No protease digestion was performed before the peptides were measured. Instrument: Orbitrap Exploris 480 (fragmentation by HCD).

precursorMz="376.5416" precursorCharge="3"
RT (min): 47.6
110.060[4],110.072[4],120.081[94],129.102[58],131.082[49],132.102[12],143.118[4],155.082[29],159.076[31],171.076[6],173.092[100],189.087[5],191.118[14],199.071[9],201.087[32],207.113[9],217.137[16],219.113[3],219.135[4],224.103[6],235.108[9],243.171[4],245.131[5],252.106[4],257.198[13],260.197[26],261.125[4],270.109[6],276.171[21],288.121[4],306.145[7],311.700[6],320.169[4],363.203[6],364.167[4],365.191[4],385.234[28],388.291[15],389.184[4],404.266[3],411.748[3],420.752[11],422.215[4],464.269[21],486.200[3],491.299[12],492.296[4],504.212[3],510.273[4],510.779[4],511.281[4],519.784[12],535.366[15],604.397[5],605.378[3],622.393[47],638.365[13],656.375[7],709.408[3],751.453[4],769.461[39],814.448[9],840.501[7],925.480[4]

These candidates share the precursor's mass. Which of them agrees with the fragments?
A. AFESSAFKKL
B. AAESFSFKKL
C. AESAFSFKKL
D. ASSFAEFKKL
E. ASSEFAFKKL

C fits best. The number of matched b and y ions is 5 for A, 8 for B, 13 for C, 5 for D and 5 for E.

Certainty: very high
Assigned peaks:
132.102  y1 +L
260.197  y2 +K
388.291  y3 +K
535.366  y4 +F
622.393  y5 +S
311.700  y5++
769.461  y6 +F
385.234  y6++
840.501  y7 +A
420.752  y7++
464.269  y8++ +S
201.087  b2 +AE
288.121  b3 +S
243.171  y2-NH3
751.453  y6-H2O
411.748  y7-H2O++
519.784  y9-H2O++
270.109  b3-H2O
173.092  a2
131.082  int. SA-CO
159.076  int. SA
191.118  int. AF-CO
207.113  int. FS-CO
219.113  int. AF
235.108  int. FS
257.198  int. KK
276.171  int. FK
306.145  int. SAF
363.203  int. SFK
404.266  int. FKK
491.299  int. SFKK
510.273  int. FSFK
120.081  immonium F